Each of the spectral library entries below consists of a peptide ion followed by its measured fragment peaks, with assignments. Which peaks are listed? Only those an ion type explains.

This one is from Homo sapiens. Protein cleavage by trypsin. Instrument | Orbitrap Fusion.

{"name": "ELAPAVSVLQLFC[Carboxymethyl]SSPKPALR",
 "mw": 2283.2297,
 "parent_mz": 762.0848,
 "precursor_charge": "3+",
 "data": {"1518.833": [13, "y13+i"], "1517.841": [13, "y13"], "1404.715": [20, "y12"], "1276.680": [39, "y11"], "1163.592": [83, "y10"], "1021.550": [12, "y19²⁺"], "1016.523": [67, "y9"], "986.545": [71, "y18²⁺+i"], "986.041": [51, "y18²⁺"], "937.513": [25, "y17²⁺"], "902.500": [58, "y16²⁺+i"], "902.001": [43, "y16²⁺"], "855.505": [38, "y8"], "852.466": [100, "y15²⁺"], "843.957": [13, "y15-NH3²⁺"], "808.953": [27, "y14²⁺"], "768.479": [20, "y7"], "759.913": [64, "y13²⁺+i"], "759.414": [63, "y13²⁺"], "702.874": [27, "y12²⁺"], "694.363": [19, "y12-NH3²⁺"], "681.443": [48, "y6"], "658.032": [37, "y18³⁺+i"], "657.696": [19, "y18³⁺"], "638.843": [26, "y11²⁺"], "582.298": [14, "y10²⁺"], "567.354": [12, "y5-NH3"], "464.251": [16, "b5-H2O"], "456.295": [52, "y4"], "454.268": [14, "internal PAVSV"], "428.253": [11, "y8²⁺"], "393.214": [21, "b4-H2O"], "355.197": [20, "internal PAVS"], "339.204": [15, "internal APAV"], "314.173": [19, "b3"], "268.166": [62, "internal PAV"], "243.134": [70, "b2"], "242.150": [25, "internal LQ"], "240.134": [16, "internal APA"], "225.122": [16, "b2-H2O"], "215.139": [81, "a2"], "187.108": [16, "internal VS"], "175.119": [15, "y1"], "169.097": [84, "internal AP"], "141.102": [40, "internal AP-CO"], "120.080": [10, "imm F"]}}
Assignment confidence: confident, 99%

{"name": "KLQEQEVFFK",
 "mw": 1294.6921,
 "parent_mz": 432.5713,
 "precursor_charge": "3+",
 "data": {"627.335": [14, "b5"], "540.323": [23, "y4"], "499.291": [15, "b4"], "441.250": [74, "y3"], "370.247": [24, "b3"], "353.222": [17, "b3-NH3"], "352.235": [14, "b3-H2O"], "294.181": [71, "y2"], "242.188": [24, "b2"], "147.112": [80, "y1"], "130.086": [55, "y1-NH3"], "129.102": [99, "y1-H2O"], "120.080": [100, "imm F"]}}
Assignment confidence: confident, 99%